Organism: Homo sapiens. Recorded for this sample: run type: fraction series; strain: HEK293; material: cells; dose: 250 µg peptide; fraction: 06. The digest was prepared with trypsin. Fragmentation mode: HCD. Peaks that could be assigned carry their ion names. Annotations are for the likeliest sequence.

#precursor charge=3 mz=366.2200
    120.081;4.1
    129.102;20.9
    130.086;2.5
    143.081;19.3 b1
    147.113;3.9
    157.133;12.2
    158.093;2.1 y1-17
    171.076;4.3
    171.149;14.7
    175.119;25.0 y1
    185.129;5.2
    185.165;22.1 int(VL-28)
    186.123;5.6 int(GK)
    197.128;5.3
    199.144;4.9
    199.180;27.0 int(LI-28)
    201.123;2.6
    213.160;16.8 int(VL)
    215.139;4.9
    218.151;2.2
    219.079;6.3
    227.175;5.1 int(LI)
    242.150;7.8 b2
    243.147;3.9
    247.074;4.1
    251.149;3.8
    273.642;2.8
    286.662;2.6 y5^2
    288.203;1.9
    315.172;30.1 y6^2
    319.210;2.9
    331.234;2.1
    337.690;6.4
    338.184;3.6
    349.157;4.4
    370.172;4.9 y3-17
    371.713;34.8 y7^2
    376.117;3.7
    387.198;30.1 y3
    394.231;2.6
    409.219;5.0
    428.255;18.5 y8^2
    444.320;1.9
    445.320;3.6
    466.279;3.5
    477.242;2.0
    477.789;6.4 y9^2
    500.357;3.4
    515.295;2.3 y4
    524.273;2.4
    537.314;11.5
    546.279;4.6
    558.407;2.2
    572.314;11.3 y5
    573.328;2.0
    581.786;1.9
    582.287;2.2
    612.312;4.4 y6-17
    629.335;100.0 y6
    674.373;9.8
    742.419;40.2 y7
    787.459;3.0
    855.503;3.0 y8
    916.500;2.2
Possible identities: {"(+43.01)-VVLIGGKPDR": "99%"}
Formula: C48H85N15O14; Monoisotopic mass: 1095.6400 Da; Precursor mass error: -1.7 ppm; Share of listed intensity explained: 68%; Bond coverage: 8 of 9; Taxon: Homo sapiens